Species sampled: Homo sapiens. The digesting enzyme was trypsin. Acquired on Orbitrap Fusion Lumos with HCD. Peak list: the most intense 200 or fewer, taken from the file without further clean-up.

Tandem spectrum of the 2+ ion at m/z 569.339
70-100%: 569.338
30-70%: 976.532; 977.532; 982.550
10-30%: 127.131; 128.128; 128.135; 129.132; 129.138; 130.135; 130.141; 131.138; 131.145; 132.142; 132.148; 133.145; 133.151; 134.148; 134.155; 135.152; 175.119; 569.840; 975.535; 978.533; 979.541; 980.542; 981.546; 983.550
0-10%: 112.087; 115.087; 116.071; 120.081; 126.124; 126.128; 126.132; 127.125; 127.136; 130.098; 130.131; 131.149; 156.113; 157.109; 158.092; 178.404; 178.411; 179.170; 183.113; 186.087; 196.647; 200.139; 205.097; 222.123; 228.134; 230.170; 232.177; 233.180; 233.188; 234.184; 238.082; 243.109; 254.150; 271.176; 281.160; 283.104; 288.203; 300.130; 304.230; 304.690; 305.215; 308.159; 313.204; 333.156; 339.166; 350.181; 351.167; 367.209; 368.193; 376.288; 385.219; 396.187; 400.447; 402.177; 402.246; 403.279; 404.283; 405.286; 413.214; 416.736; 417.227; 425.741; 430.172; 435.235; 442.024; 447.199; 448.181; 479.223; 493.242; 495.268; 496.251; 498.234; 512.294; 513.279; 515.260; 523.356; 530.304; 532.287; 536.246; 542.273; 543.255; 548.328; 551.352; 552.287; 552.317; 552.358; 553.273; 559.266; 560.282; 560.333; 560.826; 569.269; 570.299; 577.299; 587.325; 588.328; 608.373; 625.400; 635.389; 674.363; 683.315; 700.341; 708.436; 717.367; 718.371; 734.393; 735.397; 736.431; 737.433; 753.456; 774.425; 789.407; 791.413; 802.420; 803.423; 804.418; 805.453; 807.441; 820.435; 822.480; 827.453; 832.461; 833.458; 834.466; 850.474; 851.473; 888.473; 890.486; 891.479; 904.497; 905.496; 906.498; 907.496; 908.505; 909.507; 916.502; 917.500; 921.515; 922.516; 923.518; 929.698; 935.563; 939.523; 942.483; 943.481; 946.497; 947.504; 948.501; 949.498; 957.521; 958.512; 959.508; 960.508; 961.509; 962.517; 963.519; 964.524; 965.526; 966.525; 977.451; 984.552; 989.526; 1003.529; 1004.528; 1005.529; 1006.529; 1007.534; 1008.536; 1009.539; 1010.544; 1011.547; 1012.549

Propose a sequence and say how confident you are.
#1 [TMTpro]-VFGQNLR [99%]

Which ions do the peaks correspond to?
p++ 569.338, p++ M+1 569.840, tag reporter 133.151, tag reporter 131.145, tag reporter 131.138, tag reporter 134.155, tag reporter 130.141, tag reporter 132.142, tag reporter 135.152, tag reporter 128.135, tag reporter 128.128, tag reporter 127.131, tag reporter 132.148, tag reporter 130.135, tag reporter 133.145, tag reporter 134.148, tag reporter 129.138, tag reporter 129.132, y1 175.119, tag reporter 126.128, b1 404.283, tag reporter 127.125, b5 850.474, y6 734.393, b4 736.431, b2 551.352, b3 608.373, a1 376.288, y3-NH3 385.219, y5 587.325, y6-NH3 717.367, y2 288.203, y1-NH3 158.092, y2-NH3 271.176, tag ion 305.215, y6 M+1 735.397, int(FGQ) 333.156, int(FGQN) 447.199, p-NH3++ 560.826, b5 M+1 851.473, a4 708.436, a5 822.480, y3 402.246, a2 523.356, b4 M+1 737.433, p-H2O++ 560.333, int(GQN) 300.130, y4 530.304, b1 M+1 405.286, y4-NH3 513.279, imm(F) 120.081, tag reporter 126.132, tag reporter 131.149, imm(R-NH3) 112.087, y6-NH3 M+1 718.371, y5 M+1 588.328, tag reporter 130.131, int(GQNL) 413.214, y1-H2O 157.109, b5-H2O 832.461, y4-H2O 512.294, b2 M+1 552.358, tag reporter 126.124, tag reporter 127.136

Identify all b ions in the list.
b1, b2, b3, b4 and b5.

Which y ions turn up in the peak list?
y1, y2, y3, y4, y5 and y6.